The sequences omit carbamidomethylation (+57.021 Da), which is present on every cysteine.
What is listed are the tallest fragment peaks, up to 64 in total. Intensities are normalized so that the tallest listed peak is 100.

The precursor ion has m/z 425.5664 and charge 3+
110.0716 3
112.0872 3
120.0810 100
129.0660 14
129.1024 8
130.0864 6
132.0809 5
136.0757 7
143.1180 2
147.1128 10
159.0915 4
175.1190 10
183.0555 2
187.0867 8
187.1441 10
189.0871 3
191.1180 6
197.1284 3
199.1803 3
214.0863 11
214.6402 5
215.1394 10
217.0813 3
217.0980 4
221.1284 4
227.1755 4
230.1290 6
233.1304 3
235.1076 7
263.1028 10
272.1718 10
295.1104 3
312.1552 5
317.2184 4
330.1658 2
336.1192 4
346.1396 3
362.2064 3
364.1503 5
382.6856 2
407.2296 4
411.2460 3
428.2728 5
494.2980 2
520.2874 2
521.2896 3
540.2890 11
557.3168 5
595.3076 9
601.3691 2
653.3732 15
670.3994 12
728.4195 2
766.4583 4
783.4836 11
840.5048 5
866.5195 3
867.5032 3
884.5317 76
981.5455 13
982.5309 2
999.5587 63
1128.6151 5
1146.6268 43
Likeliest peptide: GAFDTLLERPR (99%)
PTMs: none
Precursor error: -0.4 ppm
Intensity explained: 78%
Bond coverage: 9 of 10
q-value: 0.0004
Measured neutral mass: 1273.677 Da
Residues whose order the peaks leave open: G1-A2
Peak assignments: [(112.0872, "immonium R-NH3"), (120.0810, "immonium F"), (129.0660, "b2"), (175.1190, "y1"), (187.1441, "internal-TL-CO"), (189.0871, "internal-DT-CO"), (197.1284, "internal-TL-H2O"), (199.1803, "internal-LL-CO"), (214.6402, "y3++"), (215.1394, "internal-TL"), (217.0813, "internal-DT"), (227.1755, "internal-LL"), (235.1076, "internal-FD-CO"), (263.1028, "internal-FD"), (272.1718, "y2"), (312.1552, "internal-DTL-H2O"), (330.1658, "internal-DTL"), (346.1396, "internal-FDT-H2O"), (364.1503, "internal-FDT"), (411.2460, "y3-NH3"), (428.2728, "y3"), (540.2890, "y4-NH3"), (557.3168, "y4"), (653.3732, "y5-NH3"), (670.3994, "y5"), (766.4583, "y6-NH3"), (783.4836, "y6"), (866.5195, "y7-H2O"), (867.5032, "y7-NH3"), (884.5317, "y7"), (981.5455, "y8-H2O"), (982.5309, "y8-NH3"), (999.5587, "y8"), (1128.6151, "y9-H2O"), (1146.6268, "y9")]

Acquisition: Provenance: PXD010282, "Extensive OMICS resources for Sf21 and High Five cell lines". The study covers Spodoptera frugiperda and Trichoplusia ni. The sample: strain: Sf21; material: cells; extract: tryptic peptides, high pH reversed-phase prefractionated; method: MaxQuant Andromeda peak list, HCD FTMS. Proteolysis: trypsin. Charge deconvolution was applied to those fragments whose charge was readable.